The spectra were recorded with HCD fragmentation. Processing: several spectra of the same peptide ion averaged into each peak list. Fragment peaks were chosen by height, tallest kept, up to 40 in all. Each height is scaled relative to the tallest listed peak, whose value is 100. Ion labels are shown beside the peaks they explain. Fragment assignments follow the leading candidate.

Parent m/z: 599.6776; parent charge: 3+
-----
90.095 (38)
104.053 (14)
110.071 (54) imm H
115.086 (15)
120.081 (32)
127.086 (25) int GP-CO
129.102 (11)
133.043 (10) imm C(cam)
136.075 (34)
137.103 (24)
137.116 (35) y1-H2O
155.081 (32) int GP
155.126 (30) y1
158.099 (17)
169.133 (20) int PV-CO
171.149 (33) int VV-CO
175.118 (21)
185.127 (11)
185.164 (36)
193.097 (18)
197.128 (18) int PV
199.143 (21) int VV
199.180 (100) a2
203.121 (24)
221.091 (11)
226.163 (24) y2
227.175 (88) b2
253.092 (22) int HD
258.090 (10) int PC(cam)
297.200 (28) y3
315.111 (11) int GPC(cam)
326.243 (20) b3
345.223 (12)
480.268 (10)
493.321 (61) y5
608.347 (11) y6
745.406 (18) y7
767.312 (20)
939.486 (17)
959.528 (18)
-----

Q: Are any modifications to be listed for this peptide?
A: Yes, list carbamidomethylation on C8 and a heavy SILAC label on K17.

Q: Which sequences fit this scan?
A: LLVVIGPC(cam)SIHDPVAAK(+8)
ID confidence: secure, 99%
Close rivals: nothing close